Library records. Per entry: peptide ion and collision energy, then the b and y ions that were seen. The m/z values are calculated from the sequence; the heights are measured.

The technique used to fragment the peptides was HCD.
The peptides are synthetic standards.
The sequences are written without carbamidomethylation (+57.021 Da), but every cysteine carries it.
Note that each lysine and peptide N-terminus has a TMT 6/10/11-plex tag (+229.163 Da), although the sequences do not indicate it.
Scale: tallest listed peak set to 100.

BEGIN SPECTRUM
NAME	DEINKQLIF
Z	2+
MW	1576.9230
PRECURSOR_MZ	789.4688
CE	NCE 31
idx m/z Abund annotation
1 345.197 9 b1
2 474.240 11 b2
3 529.816 11 b5++
4 587.324 5 b3
5 593.845 53 b6++
6 650.387 100 b7++
7 701.367 4 b4
8 706.929 86 b8++
9 877.571 4 y5
10 991.614 8 y6
11 1058.625 2 b5
12 1104.698 5 y7
13 1186.683 2 b6
14 1233.740 6 y8
15 1299.767 1 b7
END SPECTRUM

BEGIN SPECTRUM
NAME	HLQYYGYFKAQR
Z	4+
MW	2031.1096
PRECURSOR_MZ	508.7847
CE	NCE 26
idx m/z Abund annotation
1 175.119 7 y1
2 240.660 3 b2++
3 304.690 66 b3++
4 347.873 1 y6+++
5 366.240 4 y4++
6 367.229 28 b1
7 374.215 2 y3
8 386.221 29 b4++
9 421.235 7 y8+++
10 439.774 10 y5++
11 467.753 4 b5++
12 475.589 6 y9+++
13 480.313 24 b2
14 521.306 52 y6++
15 549.817 93 y7++
16 553.641 3 b9+++
17 608.372 27 b3
18 631.348 82 y8++
19 712.880 100 y9++
20 771.435 13 b4
21 776.909 9 y10++
22 991.520 1 b6
END SPECTRUM

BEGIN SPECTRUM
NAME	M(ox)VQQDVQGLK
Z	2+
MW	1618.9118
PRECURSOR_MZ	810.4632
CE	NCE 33
idx m/z Abund annotation
1 376.276 100 y1
2 377.206 51 b1
3 476.274 16 b2
4 489.360 18 y2
5 546.381 79 y3
6 604.333 12 b3
7 674.440 46 y4
8 732.391 8 b4
9 773.508 88 y5
10 847.418 24 b5
11 888.535 25 y6
12 946.487 6 b6
13 1016.594 22 y7
14 1074.545 5 b7
15 1131.567 3 b8
16 1144.652 18 y8
17 1243.721 15 y9
END SPECTRUM

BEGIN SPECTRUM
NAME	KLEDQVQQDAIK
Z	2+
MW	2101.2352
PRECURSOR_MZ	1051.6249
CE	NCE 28
idx m/z Abund annotation
1 376.276 69 y1
2 489.360 15 y2
3 560.397 100 y3
4 587.428 24 b1
5 650.387 2 b7++
6 675.424 11 y4
7 700.512 9 b2
8 714.417 3 b8++
9 771.930 17 b9++
10 803.482 9 y5
11 807.449 20 b10++
12 829.555 16 b3
13 863.991 18 b11++
14 931.541 11 y6
15 944.582 73 b4
16 1030.609 7 y7
17 1072.640 10 b5
18 1158.668 36 y8
19 1171.709 7 b6
20 1273.695 8 y9
21 1299.767 4 b7
22 1402.738 5 y10
23 1427.826 4 b8
24 1515.822 6 y11
25 1542.853 29 b9
26 1613.890 5 b10
27 1726.974 8 b11
END SPECTRUM

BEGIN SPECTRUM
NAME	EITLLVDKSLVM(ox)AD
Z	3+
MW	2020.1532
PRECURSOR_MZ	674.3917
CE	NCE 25
idx m/z Abund annotation
1 134.045 5 y1
2 205.082 13 y2
3 352.117 39 y3
4 451.186 11 y4
5 573.345 3 b3
6 685.937 45 b8++
7 686.429 34 b4
8 729.453 32 b9++
9 785.995 63 b10++
10 799.513 16 b5
11 835.529 100 b11++
12 909.047 24 b12++
13 944.565 5 b13++
14 1013.608 3 b7
15 1123.587 5 y8
END SPECTRUM

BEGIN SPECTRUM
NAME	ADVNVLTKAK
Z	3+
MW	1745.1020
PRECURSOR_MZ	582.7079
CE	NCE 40
idx m/z Abund annotation
1 301.207 26 b1
2 376.276 69 y1
3 402.789 8 y3++
4 416.234 100 b2
5 447.313 51 y2
6 453.313 19 y4++
7 509.855 14 y5++
8 515.303 27 b3
9 559.389 12 y6++
10 616.411 15 y7++
11 629.346 84 b4
12 650.405 15 b8++
13 665.945 30 y8++
14 685.924 10 b9++
15 723.458 12 y9++
16 728.414 50 b5
17 804.571 11 y3
18 841.498 27 b6
19 905.618 31 y4
20 942.546 10 b7
21 1018.703 24 y5
22 1117.771 8 y6
END SPECTRUM

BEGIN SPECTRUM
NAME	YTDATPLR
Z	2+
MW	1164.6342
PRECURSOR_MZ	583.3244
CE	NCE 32
idx m/z Abund annotation
1 175.119 53 y1
2 385.256 7 y3
3 393.234 20 b1
4 557.341 93 y5
5 609.308 100 b3
6 680.345 13 b4
7 773.415 13 y7
8 781.393 47 b5
9 991.530 13 b7
END SPECTRUM

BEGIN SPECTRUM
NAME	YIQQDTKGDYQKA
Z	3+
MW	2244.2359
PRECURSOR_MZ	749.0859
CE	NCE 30
idx m/z Abund annotation
1 393.234 16 b1
2 447.313 6 y2
3 506.318 14 b2
4 575.371 4 y3
5 634.376 16 b3
6 668.387 16 b7++
7 684.898 100 y8++
8 696.898 5 b8++
9 738.435 46 y4
10 742.411 9 y9++
11 754.411 68 b9++
12 806.441 15 y10++
13 835.943 7 b10++
14 853.462 5 y5
15 870.470 21 y11++
16 877.462 47 b5
17 899.972 7 b11++
18 910.483 9 y6
19 927.012 23 y12++
END SPECTRUM

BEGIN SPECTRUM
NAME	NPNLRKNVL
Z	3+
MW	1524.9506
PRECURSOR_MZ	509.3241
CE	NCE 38
idx m/z Abund annotation
1 132.102 7 y1
2 231.170 10 y2
3 344.213 100 b1
4 345.213 14 y3
5 412.751 8 b5++
6 429.790 5 y5++
7 441.266 4 b2
8 486.332 8 y6++
9 543.353 3 y7++
10 555.309 36 b3
11 591.380 5 b6++
12 591.880 73 y8++
13 648.401 2 b7++
14 668.393 16 b4
15 702.471 19 y4
16 824.494 3 b5
17 1182.752 4 y8
END SPECTRUM

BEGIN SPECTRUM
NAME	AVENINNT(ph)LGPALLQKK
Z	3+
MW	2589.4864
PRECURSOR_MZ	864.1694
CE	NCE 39
idx m/z Abund annotation
1 301.207 45 b1
2 367.270 5 y2++
3 376.276 100 y1
4 400.276 32 b2
5 431.300 7 y3++
6 487.842 9 y4++
7 529.318 33 b3
8 544.384 16 y5++
9 628.429 46 y7++
10 643.361 63 b4
11 656.939 46 y8++
12 713.482 21 y9++
13 733.534 16 y2
14 756.445 32 b5
15 861.592 17 y3
16 870.488 27 b6
17 974.676 18 y4
18 984.531 24 b7
19 1087.760 11 y5
20 1158.797 8 y6
21 1255.850 11 y7
22 1312.872 17 y8
END SPECTRUM

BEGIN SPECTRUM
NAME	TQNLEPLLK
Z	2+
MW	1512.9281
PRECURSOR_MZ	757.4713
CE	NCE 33
idx m/z Abund annotation
1 331.218 37 b1
2 376.276 74 y1
3 459.276 24 b2
4 489.360 27 y2
5 573.319 30 b3
6 602.444 4 y3
7 686.403 28 b4
8 699.497 100 y4
9 815.446 72 b5
10 828.539 15 y5
11 912.499 2 b6
12 941.623 6 y6
13 1025.583 6 b7
14 1055.666 4 y7
15 1138.667 4 b8
16 1183.725 3 y8
END SPECTRUM

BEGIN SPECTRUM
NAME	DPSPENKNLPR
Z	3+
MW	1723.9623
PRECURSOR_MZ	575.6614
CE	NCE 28
idx m/z Abund annotation
1 345.197 100 b1
2 485.803 40 y6++
3 690.893 70 y10++
4 727.406 10 b9++
END SPECTRUM